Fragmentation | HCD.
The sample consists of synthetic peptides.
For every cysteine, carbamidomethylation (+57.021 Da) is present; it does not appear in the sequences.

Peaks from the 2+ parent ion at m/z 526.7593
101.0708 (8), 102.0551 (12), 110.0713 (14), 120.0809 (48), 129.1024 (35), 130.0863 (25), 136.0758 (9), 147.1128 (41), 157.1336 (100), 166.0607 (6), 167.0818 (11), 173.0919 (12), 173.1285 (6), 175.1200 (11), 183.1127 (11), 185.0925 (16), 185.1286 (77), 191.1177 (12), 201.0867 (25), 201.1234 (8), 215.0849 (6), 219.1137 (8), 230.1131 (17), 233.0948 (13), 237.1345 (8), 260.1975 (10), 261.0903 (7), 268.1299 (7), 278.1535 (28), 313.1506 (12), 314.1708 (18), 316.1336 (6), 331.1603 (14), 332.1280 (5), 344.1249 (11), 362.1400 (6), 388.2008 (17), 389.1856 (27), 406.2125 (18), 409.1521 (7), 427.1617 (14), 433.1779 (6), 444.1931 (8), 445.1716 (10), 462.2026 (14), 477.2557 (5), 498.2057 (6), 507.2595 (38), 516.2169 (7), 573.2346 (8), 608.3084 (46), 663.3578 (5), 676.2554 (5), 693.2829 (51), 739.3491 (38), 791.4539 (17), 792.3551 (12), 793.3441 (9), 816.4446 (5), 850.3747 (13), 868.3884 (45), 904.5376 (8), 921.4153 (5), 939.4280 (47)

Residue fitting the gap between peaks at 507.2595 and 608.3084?
Difference 101.0489, in line with threonine (T) (residue mass 101.0477).

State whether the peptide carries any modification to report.
No, there is none to report.

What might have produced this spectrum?
1. IAEMTTQMK: very strong, 99%

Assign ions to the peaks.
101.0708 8 imm(Q)
102.0551 12 imm(E)
110.0713 14 unassigned
120.0809 48 unassigned
129.1024 35 y_1-H2O
130.0863 25 y_1-NH3
136.0758 9 unassigned
147.1128 41 y_1
157.1336 100 a_2
166.0607 6 unassigned
167.0818 11 unassigned
173.0919 12 int. AE-CO
173.1285 6 unassigned
175.1200 11 unassigned
183.1127 11 unassigned
185.0925 16 unassigned
185.1286 77 b_2
191.1177 12 unassigned
201.0867 25 int. AE
201.1234 8 unassigned
215.0849 6 int. MT-H2O
219.1137 8 unassigned
230.1131 17 int. TQ
233.0948 13 int. MT
237.1345 8 unassigned
260.1975 10 unassigned
261.0903 7 int. EM
268.1299 7 unassigned
278.1535 28 y_2
313.1506 12 int. TTQ-H2O
314.1708 18 b_3
316.1336 6 unassigned
331.1603 14 int. TTQ
332.1280 5 int. AEM
344.1249 11 int. EMT-H2O
362.1400 6 int. EMT
388.2008 17 y_3-H2O
389.1856 27 y_3-NH3
406.2125 18 y_3
409.1521 7 unassigned
427.1617 14 unassigned
433.1779 6 int. AEMT
444.1931 8 unassigned
445.1716 10 unassigned
462.2026 14 int. MTTQ
477.2557 5 unassigned
498.2057 6 unassigned
507.2595 38 y_4
516.2169 7 unassigned
573.2346 8 unassigned
608.3084 46 y_5
663.3578 5 unassigned
676.2554 5 unassigned
693.2829 51 unassigned
739.3491 38 y_6
791.4539 17 unassigned
792.3551 12 unassigned
793.3441 9 unassigned
816.4446 5 unassigned
850.3747 13 y_7-H2O
868.3884 45 y_7
904.5376 8 unassigned
921.4153 5 y_8-H2O
939.4280 47 y_8

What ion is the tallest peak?
The annotation at m/z 157.1336 is a_2, which stands for the first 2 residues (IA), charge 1+, minus CO.

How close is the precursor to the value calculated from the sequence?
The error is -0.1 ppm relative to the theoretical m/z of 526.7594.